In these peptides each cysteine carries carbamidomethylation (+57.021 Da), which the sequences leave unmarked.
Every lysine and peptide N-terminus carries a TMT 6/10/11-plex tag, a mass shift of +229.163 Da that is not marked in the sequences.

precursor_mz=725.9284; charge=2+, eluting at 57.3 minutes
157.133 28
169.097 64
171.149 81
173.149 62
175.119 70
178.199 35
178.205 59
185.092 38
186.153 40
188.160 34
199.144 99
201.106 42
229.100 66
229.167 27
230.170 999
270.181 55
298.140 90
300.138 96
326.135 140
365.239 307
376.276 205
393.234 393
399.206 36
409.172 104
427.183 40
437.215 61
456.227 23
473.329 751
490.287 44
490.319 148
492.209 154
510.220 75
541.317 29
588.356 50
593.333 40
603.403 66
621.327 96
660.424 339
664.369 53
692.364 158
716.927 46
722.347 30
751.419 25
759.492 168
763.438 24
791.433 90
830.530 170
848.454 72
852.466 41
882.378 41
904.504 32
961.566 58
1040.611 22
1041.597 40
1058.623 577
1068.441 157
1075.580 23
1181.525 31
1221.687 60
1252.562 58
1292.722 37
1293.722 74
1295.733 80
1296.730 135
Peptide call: YPMAVGLNK
Conf.: confident
Molecular formula: C61[13C]8H113N13[15N]2O16S | Calculated mass: 1449.8420 Da | Share of listed intensity explained: 60% | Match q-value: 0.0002 | Source protein: Large ribosomal subunit protein eL36 (Rpl36, P47964) | Organism: Mus musculus
Marked peaks: 201.106: int. PM-28, 229.100: int. PM, 230.170: whole tag, 270.181: int. VGL, 300.138: int. PMA, 365.239: a1, 376.276: y1, 393.234: b1, 399.206: int. PMAV, 456.227: int. PMAVG, 490.287: b2, 490.319: y2, 593.333: a3, 603.403: y3, 621.327: b3, 660.424: y4, 664.369: a4, 692.364: b4, 716.927: precursor-18^2+, 759.492: y5, 763.438: a5, 791.433: b5, 830.530: y6, 848.454: b6, 961.566: y7, 1041.597: y8-17, 1058.623: y8, 1075.580: b8

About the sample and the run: The sample was taken from Mus musculus. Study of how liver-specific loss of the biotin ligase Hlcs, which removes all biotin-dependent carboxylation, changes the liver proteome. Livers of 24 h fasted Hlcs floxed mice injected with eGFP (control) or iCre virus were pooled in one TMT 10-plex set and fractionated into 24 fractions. Sample details: run type: fraction series; material: liver; genotype: Hlcs floxed; time: 24 h fasted; tmt mix: eGFP-injected control and iCre-injected Hlcs liver knockout; fraction: 12. Digestion: trypsin. Recorded with HCD fragmentation (instrument: Orbitrap Fusion Lumos).